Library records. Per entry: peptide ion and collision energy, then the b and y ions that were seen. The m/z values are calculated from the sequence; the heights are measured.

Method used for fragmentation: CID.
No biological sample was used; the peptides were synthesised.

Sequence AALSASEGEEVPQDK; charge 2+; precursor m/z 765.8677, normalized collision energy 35
256.166: 1 "b3"
262.140: 2 "y2"
343.198: 1 "b4"
390.198: 1 "y3"
414.235: 2 "b5"
422.706: 1 "y7(2+)"
451.217: 1 "y8(2+)"
487.251: 100 "y4"
501.267: 1 "b6"
559.254: 1 "y10(2+)"
586.320: 12 "y5"
630.309: 3 "b7"
638.289: 2 "y12(2+)"
687.331: 1 "b8"
694.831: 3 "y13(2+)"
715.362: 5 "y6"
730.349: 1 "y14(2+)"
816.373: 2 "b9"
844.405: 3 "y7"
901.426: 12 "y8"
945.416: 10 "b10"
1030.469: 4 "y9"
1044.484: 62 "b11"
1117.501: 10 "y10"
1141.537: 1 "b12"
1188.538: 3 "y11"
1269.596: 2 "b13"
1275.570: 3 "y12"
1384.623: 1 "b14"
1388.654: 1 "y13"

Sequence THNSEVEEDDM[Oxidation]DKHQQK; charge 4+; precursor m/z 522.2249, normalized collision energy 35
147.113: 1 "y1"
202.119: 1 "y3(2+)"
220.598: 1 "b4(2+)"
239.114: 3 "b2"
275.171: 1 "y2"
285.119: 5 "b5(2+)"
334.654: 9 "b6(2+)"
334.696: 9 "y5(2+)"
349.163: 2 "y8(3+)"
353.157: 1 "b3"
387.505: 2 "y9(3+)"
392.209: 1 "y6(2+)"
399.175: 7 "b7(2+)"
403.230: 1 "y3"
430.519: 5 "y10(3+)"
440.189: 4 "b4"
463.696: 2 "b8(2+)"
465.727: 2 "y7(2+)"
473.533: 10 "y11(3+)"
506.556: 39 "y12(3+)"
516.204: 6 "b13(3+)"
523.240: 1 "y8(2+)"
540.289: 3 "y4"
549.570: 1 "y13(3+)"
569.231: 45 "b5"
578.581: 2 "y14(3+)"
578.723: 2 "b10(2+)"
580.754: 27 "y9(2+)"
604.576: 1 "b15(3+)"
616.595: 6 "y15(3+)"
645.275: 66 "y10(2+)"
652.241: 1 "b11(2+)"
668.300: 22 "b6"
668.384: 22 "y5"
709.754: 100 "b12(2+)"
709.796: 100 "y11(2+)"
759.330: 21 "y12(2+)"
783.411: 1 "y6"
797.342: 4 "b7"
823.852: 1 "y13(2+)"
867.368: 1 "y14(2+)"
926.385: 1 "b8"
930.446: 1 "y7"
1160.500: 1 "y9"

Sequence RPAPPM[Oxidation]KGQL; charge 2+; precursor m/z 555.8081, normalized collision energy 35
254.161: 40 "b2"
260.156: 9 "b5(2+)"
260.160: 9 "y2"
317.182: 8 "y3"
325.198: 52 "b3"
345.186: 1 "y6(2+)"
397.721: 3 "b7(2+)"
422.251: 9 "b4"
426.231: 5 "b8(2+)"
429.231: 3 "y8(2+)"
445.277: 19 "y4"
477.758: 9 "y9(2+)"
490.261: 100 "b9(2+)"
519.304: 3 "b5"
592.312: 3 "y5"
666.339: 36 "b6"
689.365: 3 "y6"
786.418: 46 "y7"
794.434: 45 "b7"
851.456: 14 "b8"
857.455: 11 "y8"
954.508: 4 "y9"
979.514: 1 "b9"

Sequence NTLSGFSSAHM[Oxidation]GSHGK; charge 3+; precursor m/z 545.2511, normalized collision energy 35
171.100: 1 "y3(2+)"
204.134: 1 "y2"
216.098: 11 "b2"
243.127: 1 "y5(2+)"
329.182: 4 "b3"
341.193: 1 "y3"
385.174: 1 "y7(2+)"
416.214: 4 "b4"
420.693: 1 "y8(2+)"
428.225: 1 "y4"
464.209: 2 "y9(2+)"
473.235: 1 "b5"
485.247: 1 "y5"
501.736: 5 "b10(2+)"
507.725: 7 "y10(2+)"
575.253: 1 "b11(2+)"
581.259: 3 "y11(2+)"
609.770: 24 "y12(2+)"
632.282: 1 "y6"
647.280: 1 "b13(2+)"
653.286: 77 "y13(2+)"
709.828: 100 "y14(2+)"
715.810: 1 "b14(2+)"
760.352: 2 "y15(2+)"
769.341: 1 "y7"
794.368: 1 "b8"
840.378: 1 "y8"
865.405: 1 "b9"
927.410: 1 "y9"
1002.464: 1 "b10"
1014.442: 1 "y10"
1161.511: 1 "y11"

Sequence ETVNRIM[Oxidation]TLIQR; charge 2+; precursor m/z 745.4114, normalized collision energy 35
303.178: 1 "y2"
330.166: 1 "b3"
357.201: 1 "b6(2+)"
389.218: 1 "y6(2+)"
416.262: 1 "y3"
444.209: 1 "b4"
481.242: 1 "b8(2+)"
523.811: 1 "y8(2+)"
529.346: 1 "y4"
537.784: 1 "b9(2+)"
594.326: 1 "b10(2+)"
600.310: 1 "b5"
630.366: 1 "y10(2+)"
630.393: 1 "y5"
658.356: 1 "b11(2+)"
680.890: 6 "y11(2+)"
713.394: 100 "b6"
777.429: 1 "y6"
860.429: 1 "b7"
890.513: 1 "y7"
961.477: 1 "b8"
1046.614: 1 "y8"
1074.561: 1 "b9"
1160.657: 1 "y9"
1187.645: 1 "b10"
1259.725: 1 "y10"
1315.704: 1 "b11"
1360.773: 1 "y11"

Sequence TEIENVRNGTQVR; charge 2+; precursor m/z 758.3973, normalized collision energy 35
231.098: 4 "b2"
274.187: 1 "y2"
337.683: 1 "y6(2+)"
344.182: 2 "b3"
402.246: 2 "y3"
415.733: 1 "y7(2+)"
465.267: 3 "y8(2+)"
473.224: 2 "b4"
503.294: 2 "y4"
507.254: 1 "b9(2+)"
522.289: 34 "y9(2+)"
560.315: 9 "y5"
586.810: 2 "y10(2+)"
587.267: 2 "b5"
621.807: 2 "b11(2+)"
643.352: 100 "y11(2+)"
671.341: 1 "b12(2+)"
674.358: 17 "y6"
686.336: 3 "b6"
707.873: 1 "y12(2+)"
830.459: 1 "y7"
842.437: 7 "b7"
929.528: 1 "y8"
956.480: 3 "b8"
1013.501: 2 "b9"
1043.570: 1 "y9"
1114.549: 3 "b10"
1172.613: 1 "y10"
1242.607: 5 "b11"
1285.697: 1 "y11"
1341.676: 11 "b12"
1414.740: 1 "y12"

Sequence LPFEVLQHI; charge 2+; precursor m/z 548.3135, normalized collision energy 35
211.144: 4 "b2"
255.655: 1 "y4(2+)"
269.161: 8 "y2"
305.190: 1 "y5(2+)"
358.213: 3 "b3"
397.219: 3 "y3"
443.245: 8 "y7(2+)"
482.766: 37 "b8(2+)"
487.255: 5 "b4"
491.771: 100 "y8(2+)"
510.303: 13 "y4"
586.324: 6 "b5"
609.372: 15 "y5"
699.408: 3 "b6"
738.414: 13 "y6"
827.466: 11 "b7"
885.483: 21 "y7"
964.525: 3 "b8"
982.536: 4 "y8"

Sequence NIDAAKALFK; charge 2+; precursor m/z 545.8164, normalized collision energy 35
228.134: 16 "b2"
294.181: 7 "y2"
339.221: 1 "y6(2+)"
343.161: 9 "b3"
374.739: 2 "y7(2+)"
399.229: 1 "b8(2+)"
407.265: 4 "y3"
414.198: 4 "b4"
432.253: 28 "y8(2+)"
472.764: 1 "b9(2+)"
478.302: 13 "y4"
485.235: 8 "b5"
488.795: 9 "y9(2+)"
606.397: 9 "y5"
613.330: 1 "b6"
677.434: 17 "y6"
684.367: 3 "b7"
748.472: 22 "y7"
797.452: 8 "b8"
863.499: 100 "y8"
944.520: 9 "b9"
976.583: 1 "y9"

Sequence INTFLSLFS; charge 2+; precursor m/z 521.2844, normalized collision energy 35
228.134: 16 "b2"
253.118: 64 "y2"
329.182: 13 "b3"
366.202: 4 "y3"
453.234: 23 "y4"
476.250: 26 "b4"
566.318: 26 "y5"
589.334: 14 "b5"
676.366: 7 "b6"
713.387: 16 "y6"
789.451: 100 "b7"
814.435: 26 "y7"
928.477: 5 "y8"
936.519: 52 "b8"